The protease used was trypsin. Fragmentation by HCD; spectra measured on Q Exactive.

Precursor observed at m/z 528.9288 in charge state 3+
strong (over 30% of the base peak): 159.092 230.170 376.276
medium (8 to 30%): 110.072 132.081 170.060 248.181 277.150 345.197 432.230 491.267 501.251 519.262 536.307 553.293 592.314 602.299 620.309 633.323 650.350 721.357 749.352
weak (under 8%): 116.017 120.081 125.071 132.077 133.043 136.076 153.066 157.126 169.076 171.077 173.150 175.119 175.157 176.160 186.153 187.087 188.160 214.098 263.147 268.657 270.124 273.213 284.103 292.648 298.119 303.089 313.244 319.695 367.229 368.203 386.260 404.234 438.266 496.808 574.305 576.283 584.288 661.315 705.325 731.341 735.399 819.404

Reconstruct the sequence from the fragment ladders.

Precursor m/z 528.9288, charge 3+, neutral mass 1583.765 Da.

For the y series, read from the C-terminus and start from water plus a proton (19.018):
y1 376.276: +357.258 = K(+229.16)
y2 536.307: +160.031 = C(+57.02)
y3 650.350: +114.043 = N
Last y ion to whole peptide (MH+): 934.42 = residues not identified by this step

Stepping through the b ions from the N-terminus, beginning from a proton (1.007):
b1 345.197: +344.190 = D with the terminal +229.16
b2 432.230: +87.033 = S
b3 519.262: +87.032 = S
b4 620.309: +101.047 = T
b5 749.352: +129.043 = E

Between the cleavages of b 749.352 and y 650.350, by the precursor mass: 186.08 = W

(tmt)-DSSTEWNC(cam)K(tmt), calculated mass 1583.766 Da, is the peptide that was matched.

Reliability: very high
Fragment matches:
376.276  y1
536.307  y2
268.657  y2 2+
650.350  y3
345.197  b1
432.230  b2
519.262  b3
620.309  b4
749.352  b5
633.323  y3-NH3
819.404  y4-NH3
501.251  b3-H2O
602.299  b4-H2O
731.341  b5-H2O
404.234  a2
491.267  a3
592.314  a4
721.357  a5
133.043  imm(C(cam))
159.092  imm(W)
230.170  tag ion